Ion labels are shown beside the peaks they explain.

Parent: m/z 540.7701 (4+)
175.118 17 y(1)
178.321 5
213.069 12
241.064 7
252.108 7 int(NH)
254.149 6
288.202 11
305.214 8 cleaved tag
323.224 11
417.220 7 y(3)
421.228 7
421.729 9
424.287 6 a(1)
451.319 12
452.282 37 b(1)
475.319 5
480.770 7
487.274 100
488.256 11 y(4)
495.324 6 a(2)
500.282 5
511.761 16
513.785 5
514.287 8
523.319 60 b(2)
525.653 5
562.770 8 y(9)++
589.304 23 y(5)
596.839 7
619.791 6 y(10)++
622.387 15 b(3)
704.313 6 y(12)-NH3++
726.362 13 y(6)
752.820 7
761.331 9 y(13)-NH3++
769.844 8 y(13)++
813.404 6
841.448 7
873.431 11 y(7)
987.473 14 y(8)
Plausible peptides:
- (tmtpro)-FAVNGENHNFHTANQR - 99%
Modifications: a TMTpro tag on the N-terminus
Chemical formula: C87[13C]7H139N29[15N]2O28
Calculated mass: 2159.0581 Da
Precursor error: -3.2 ppm
Explained intensity: 51%
Protein: Prospero homeobox protein 1 (PROX1, Q92786)
Taxon: Homo sapiens
Precursor neutral mass: 2159.051 Da

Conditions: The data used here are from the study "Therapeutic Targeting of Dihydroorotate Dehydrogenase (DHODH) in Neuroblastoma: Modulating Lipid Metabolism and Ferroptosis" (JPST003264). The sample material stems from Homo sapiens. Conditions of this sample: strain: SK-N-BE(2)C; material: cells; medium: DMEM with 10% fetal bovine serum; mixed conditions: Regorafenib vs DMSO vehicle, DHODH shRNA knockdown vs LacZ control; fraction: fraction 7. Enzyme used for proteolysis: trypsin. The spectra come from Orbitrap Fusion Lumos, and fragmentation was by HCD.